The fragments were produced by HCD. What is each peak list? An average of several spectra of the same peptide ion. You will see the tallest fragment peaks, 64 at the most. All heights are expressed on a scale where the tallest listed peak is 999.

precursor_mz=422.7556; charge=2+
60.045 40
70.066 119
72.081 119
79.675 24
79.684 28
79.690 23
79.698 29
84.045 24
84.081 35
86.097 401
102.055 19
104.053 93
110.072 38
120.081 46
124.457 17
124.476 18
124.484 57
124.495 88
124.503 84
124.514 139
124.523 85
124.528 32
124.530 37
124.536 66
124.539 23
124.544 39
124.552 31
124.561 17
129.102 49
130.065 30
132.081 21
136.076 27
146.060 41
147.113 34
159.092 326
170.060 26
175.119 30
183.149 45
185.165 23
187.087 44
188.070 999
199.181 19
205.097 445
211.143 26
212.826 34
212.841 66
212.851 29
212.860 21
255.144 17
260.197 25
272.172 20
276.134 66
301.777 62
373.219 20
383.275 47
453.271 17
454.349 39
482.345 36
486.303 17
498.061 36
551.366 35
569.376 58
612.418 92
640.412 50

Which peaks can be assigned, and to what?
[(205.097, "y1"), (86.097, "immonium L/I"), (159.092, "immonium W"), (72.081, "immonium V"), (612.418, "a6"), (276.134, "y2"), (569.376, "b5"), (640.412, "b6"), (383.275, "b3"), (187.087, "y1-H2O"), (60.045, "immonium S"), (454.349, "a4"), (482.345, "b4"), (551.366, "b5-H2O")]

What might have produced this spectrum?
RIIVSAW [very high, 98%]

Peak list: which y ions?
y1 and y2.

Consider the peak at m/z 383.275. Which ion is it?
m/z 383.275: b3, the first 3 residues (RII), charge 1+.

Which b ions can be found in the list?
b3, b4, b5 and b6.

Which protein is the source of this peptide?
Thymidylate synthase (thyA, P0A884), residues 127 to 133.